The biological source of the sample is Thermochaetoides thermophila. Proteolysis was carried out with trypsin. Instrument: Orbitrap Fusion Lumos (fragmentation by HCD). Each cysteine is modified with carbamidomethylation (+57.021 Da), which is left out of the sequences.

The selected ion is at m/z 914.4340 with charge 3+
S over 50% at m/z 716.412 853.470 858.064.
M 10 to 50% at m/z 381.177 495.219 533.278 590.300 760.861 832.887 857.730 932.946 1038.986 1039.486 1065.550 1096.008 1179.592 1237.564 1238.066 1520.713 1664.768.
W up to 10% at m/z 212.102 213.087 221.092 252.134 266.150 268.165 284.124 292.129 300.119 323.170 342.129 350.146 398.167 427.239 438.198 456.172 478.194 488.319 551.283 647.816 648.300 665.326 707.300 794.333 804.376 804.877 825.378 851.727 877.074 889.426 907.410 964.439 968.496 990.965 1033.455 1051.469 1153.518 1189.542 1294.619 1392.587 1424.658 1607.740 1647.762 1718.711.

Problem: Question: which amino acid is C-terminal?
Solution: R, that is, arginine.

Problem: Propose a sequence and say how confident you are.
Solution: LGPPADNPDSLGSPEDNPDHPMSLLR
Confidence in the match: near certain, 99%

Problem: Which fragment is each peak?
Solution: NP internal 212.102, PD internal 213.087, GPP internal 252.134, PPA internal 266.150, b3 268.165, PAD internal 284.124, PDS internal 300.119, GPPA internal 323.170, PED internal 342.129, PDH internal 350.146, PPAD internal 381.177, PADN internal 398.167, y7(2+) 427.239, PEDN internal 456.172, y4 488.319, PPADN internal 495.219, y9(2+) 533.278, b6 551.283, y10(2+) 590.300, y11(2+) 647.816, b7-17 648.300, b7 665.326, y6 716.412, y13(2+) 760.861, y14(2+) 804.376, y14(2+)+i 804.877, y23(3+) 825.378, y15(2+) 832.887, y7 853.470, y24(3+) 857.730, y24(3+)+i 858.064, y16(2+) 889.426, y17(2+) 932.946, b10 964.439, y8 968.496, y19(2+) 1038.986, y19(2+)+i 1039.486, y9 1065.550, y20(2+) 1096.008, y21(2+) 1153.518, y10 1179.592, y23(2+) 1237.564, y23(2+)+i 1238.066, y11 1294.619, y13 1520.713, y14 1607.740, y15 1664.768